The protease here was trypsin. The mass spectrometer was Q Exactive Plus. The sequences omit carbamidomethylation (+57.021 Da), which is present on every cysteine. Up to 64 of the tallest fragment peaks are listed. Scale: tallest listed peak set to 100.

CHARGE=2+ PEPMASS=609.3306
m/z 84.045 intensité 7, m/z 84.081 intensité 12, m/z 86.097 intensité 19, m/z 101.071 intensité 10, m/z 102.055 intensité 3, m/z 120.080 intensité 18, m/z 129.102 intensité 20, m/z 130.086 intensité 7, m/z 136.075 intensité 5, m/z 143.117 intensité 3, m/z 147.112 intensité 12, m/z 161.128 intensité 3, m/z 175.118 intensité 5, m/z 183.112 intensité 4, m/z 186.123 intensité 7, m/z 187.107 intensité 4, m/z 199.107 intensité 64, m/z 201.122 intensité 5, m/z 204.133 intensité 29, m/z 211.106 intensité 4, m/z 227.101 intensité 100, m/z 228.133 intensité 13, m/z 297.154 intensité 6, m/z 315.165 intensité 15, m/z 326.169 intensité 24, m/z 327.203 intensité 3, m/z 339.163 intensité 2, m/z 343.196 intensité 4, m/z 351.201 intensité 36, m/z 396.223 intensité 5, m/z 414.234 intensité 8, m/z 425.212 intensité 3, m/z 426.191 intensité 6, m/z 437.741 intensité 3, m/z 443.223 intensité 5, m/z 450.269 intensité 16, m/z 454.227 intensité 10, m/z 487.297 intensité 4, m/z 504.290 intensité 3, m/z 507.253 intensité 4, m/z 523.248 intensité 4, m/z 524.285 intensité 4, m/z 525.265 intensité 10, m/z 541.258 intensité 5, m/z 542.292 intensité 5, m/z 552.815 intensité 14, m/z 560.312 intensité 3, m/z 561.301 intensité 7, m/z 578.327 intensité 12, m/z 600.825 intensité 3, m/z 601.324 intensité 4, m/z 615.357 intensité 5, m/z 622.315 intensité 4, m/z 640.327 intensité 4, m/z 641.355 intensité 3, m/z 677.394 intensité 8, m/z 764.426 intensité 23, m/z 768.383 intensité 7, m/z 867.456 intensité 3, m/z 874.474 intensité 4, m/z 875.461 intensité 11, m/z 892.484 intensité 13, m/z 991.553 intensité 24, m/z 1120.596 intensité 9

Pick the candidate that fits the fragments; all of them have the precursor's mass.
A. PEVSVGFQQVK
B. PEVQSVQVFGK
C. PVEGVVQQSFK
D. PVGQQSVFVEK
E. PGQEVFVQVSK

It is B, PEVQSVQVFGK. How many b and y ions match? 6 for A, 17 for B, 4 for C, 2 for D and 2 for E.

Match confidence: near certain, 99%
Assignments: imm. E-H2O at 84.045 | imm. K-NH3 at 84.081 | imm. Q at 101.071 | imm. E at 102.055 | imm. F at 120.080 | y1-H2O at 129.102 | y1-NH3 at 130.086 | y1 at 147.112 | y2-H2O at 186.123 | y2-NH3 at 187.107 | a2 at 199.107 | y2 at 204.133 | b2 at 227.101 | internal VQ at 228.133 | internal VQS-H2O at 297.154 | internal VQS at 315.165 | b3 at 326.169 | internal VQV at 327.203 | y3 at 351.201 | internal VQSV at 414.234 | y8-H2O++ at 437.741 | internal QSVQ at 443.223 | y4 at 450.269 | b4 at 454.227 | b5-H2O at 523.248 | b5 at 541.258 | y5-NH3 at 561.301 | y5 at 578.327 | b6-H2O at 622.315 | b6 at 640.327 | y6 at 677.394 | y7 at 764.426 | b7 at 768.383 | b8 at 867.456 | y8-H2O at 874.474 | y8-NH3 at 875.461 | y8 at 892.484 | y9 at 991.553 | y10 at 1120.596